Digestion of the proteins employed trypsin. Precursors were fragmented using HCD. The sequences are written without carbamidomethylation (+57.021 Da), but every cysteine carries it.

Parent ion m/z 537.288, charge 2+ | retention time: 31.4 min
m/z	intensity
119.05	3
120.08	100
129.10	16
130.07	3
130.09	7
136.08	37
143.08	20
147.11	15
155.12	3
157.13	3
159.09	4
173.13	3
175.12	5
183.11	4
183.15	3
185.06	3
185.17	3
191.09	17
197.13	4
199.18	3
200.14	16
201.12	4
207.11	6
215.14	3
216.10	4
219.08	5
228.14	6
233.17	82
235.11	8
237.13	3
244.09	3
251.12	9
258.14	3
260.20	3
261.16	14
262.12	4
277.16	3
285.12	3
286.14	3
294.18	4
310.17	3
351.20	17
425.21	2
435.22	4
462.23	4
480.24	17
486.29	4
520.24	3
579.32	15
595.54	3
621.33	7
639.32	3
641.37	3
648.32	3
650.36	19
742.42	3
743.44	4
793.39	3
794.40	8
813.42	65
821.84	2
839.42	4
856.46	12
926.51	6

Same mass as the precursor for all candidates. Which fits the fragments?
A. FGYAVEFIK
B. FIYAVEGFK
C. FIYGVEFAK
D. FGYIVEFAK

B

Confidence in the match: 0.99
What each peak is: 147.11 -> y1 | 294.18 -> y2 | 351.20 -> y3 | 480.24 -> y4 | 579.32 -> y5 | 650.36 -> y6 | 813.42 -> y7 | 926.51 -> y8 | 261.16 -> b2 | 129.10 -> y1-18 | 130.09 -> y1-17 | 277.16 -> y2-17 | 462.23 -> y4-18 | 233.17 -> a2 | 207.11 -> YA-28 internal | 235.11 -> YA internal | 286.14 -> VEG internal | 120.08 -> imm(F) | 136.08 -> imm(Y)